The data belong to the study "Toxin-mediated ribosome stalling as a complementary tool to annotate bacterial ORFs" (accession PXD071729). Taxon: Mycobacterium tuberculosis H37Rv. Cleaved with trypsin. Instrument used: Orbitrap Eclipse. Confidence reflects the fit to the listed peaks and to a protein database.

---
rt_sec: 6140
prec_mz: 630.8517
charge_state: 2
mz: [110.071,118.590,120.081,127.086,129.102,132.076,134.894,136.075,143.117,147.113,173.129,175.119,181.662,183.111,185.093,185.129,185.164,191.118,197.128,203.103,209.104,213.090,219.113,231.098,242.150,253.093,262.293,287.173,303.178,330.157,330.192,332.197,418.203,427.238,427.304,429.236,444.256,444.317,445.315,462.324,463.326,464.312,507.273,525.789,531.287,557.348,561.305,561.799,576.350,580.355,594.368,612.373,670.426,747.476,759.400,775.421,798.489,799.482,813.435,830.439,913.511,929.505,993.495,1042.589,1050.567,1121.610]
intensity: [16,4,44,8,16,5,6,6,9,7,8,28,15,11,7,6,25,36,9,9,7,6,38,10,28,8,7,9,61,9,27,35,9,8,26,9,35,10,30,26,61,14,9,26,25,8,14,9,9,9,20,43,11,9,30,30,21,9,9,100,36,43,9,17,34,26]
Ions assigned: y(1) at 175.119, y(2) at 303.178, y(3) at 418.203, y(4) at 531.287, y(6) at 759.400, y(7) at 830.439, y(8) at 929.505, y(9) at 1042.589, b(2) at 219.113, b(3) at 332.197, a(2) at 191.118, imm(F) at 120.081
Peptide: FALVAEVLDQR 99%
Modifications: none | Monoisotopic mass: 1259.6874 Da | Error: +1.2 ppm | Bond coverage: 8 of 10 | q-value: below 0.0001 | Source protein: Aspartate aminotransferase (Rv3722c, O69689) | Measured neutral mass: 1259.689 Da | Order taken from the database: F1-A2, E6-V7
Looks chimeric with: AGLVTEVVAHDQLLPTAR/3 at m/z 630.69, with b(3) at 242.150, y(4) at 444.256, y(6) at 670.426, y(8) at 913.511, y(9) at 1050.567, y(10) at 1121.610